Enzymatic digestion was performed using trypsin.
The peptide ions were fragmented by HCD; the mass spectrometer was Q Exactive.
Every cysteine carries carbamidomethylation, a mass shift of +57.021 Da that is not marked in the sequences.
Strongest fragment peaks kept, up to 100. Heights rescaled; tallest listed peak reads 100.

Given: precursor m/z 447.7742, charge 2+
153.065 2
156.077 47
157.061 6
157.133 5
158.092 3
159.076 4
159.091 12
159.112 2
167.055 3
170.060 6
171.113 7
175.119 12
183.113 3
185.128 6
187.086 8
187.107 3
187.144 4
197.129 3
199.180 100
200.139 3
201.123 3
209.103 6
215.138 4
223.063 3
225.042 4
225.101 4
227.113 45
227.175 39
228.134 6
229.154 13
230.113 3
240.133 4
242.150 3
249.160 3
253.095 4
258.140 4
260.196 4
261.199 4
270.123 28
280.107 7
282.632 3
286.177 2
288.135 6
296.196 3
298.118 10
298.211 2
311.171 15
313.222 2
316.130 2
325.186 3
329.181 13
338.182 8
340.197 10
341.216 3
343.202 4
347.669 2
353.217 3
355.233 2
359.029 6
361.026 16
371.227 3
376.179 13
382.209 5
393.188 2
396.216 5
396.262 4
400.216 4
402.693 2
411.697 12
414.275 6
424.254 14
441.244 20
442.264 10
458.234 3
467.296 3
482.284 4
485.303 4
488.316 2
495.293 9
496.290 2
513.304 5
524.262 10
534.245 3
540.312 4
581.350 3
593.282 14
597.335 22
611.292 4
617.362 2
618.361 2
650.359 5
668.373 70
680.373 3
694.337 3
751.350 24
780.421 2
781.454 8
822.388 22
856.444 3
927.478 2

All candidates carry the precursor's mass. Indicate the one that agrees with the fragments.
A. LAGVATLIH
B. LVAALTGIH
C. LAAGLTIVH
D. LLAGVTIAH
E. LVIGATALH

The answer is D, LLAGVTIAH.

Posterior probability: 99%
What each peak is:
| m/z | ion |
|---|---|
| 199.180 | a2 |
| 668.373 | y7 |
| 156.077 | y1 |
| 227.113 | y2 |
| 227.175 | b2 |
| 597.335 | y6 |
| 441.244 | y4 |
| 329.181 | internal AGVT |
| 340.197 | y3 |
| 781.454 | y8 |
| 185.128 | internal LA |
| 228.134 | internal AGV |
| 209.103 | y2-H2O |
| 650.359 | y7-H2O |
| 157.133 | internal LA-CO |
| 215.138 | internal TI |
| 540.312 | y5 |
| 187.144 | internal TI-CO |
| 183.113 | internal VT-H2O |
| 341.216 | internal LAGV |
| 371.227 | internal GVTI |
| 201.123 | internal VT |
| 242.150 | internal LAG |
| 197.129 | internal TI-H2O |
| 355.233 | b4 |
| 298.211 | b3 |
| 286.177 | internal TIA |